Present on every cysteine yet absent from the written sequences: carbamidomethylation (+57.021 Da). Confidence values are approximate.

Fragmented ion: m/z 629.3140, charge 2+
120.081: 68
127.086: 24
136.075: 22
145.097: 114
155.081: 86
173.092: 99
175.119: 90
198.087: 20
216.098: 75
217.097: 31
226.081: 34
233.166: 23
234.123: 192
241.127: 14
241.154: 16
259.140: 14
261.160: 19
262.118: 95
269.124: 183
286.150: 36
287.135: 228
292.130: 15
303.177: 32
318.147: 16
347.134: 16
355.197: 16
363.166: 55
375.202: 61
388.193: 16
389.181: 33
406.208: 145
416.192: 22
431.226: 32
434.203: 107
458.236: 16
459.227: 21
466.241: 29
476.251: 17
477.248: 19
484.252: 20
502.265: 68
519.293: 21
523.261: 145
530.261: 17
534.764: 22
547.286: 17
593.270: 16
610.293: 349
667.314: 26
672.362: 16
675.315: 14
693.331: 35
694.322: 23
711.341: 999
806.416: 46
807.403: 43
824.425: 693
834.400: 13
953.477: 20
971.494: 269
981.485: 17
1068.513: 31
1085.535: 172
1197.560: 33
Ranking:
* ATNFLTSGYQR | 99%
Backbone bonds with an ion: 9 of 10; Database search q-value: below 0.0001
Labelled peaks:
- 120.081: immonium F
- 136.075: immonium Y
- 145.097: a2+
- 155.081: b2-H2O+
- 173.092: b2+
- 175.119: y1+
- 198.087: TN-H2O internal
- 216.098: TN internal
- 233.166: FL-CO internal
- 234.123: NF-CO internal
- 259.140: a3+
- 261.160: FL internal
- 262.118: NF internal
- 269.124: b3-H2O+
- 286.150: y2-NH3+
- 287.135: b3+
- 292.130: YQ internal
- 303.177: y2+
- 363.166: TNF internal
- 375.202: NFL internal
- 406.208: a4+
- 416.192: b4-H2O+
- 434.203: b4+
- 466.241: y3+
- 476.251: TNFL internal
- 477.248: y8-H2O++
- 519.293: a5+
- 523.261: y4+
- 530.261: b5-NH3+
- 534.764: y9-NH3++
- 547.286: b5+
- 593.270: y5-NH3+
- 610.293: y5+
- 693.331: y6-H2O+
- 711.341: y6+
- 806.416: y7-H2O+
- 807.403: y7-NH3+
- 824.425: y7+
- 953.477: y8-H2O+
- 971.494: y8+
- 1068.513: y9-NH3+
- 1085.535: y9+

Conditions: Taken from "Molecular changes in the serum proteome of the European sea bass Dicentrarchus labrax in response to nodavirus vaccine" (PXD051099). The origin of the sample is Dicentrarchus labrax. Conditions of this sample: material: blood serum. enzyme=trypsin. Instrument for these spectra: Orbitrap Exploris 480.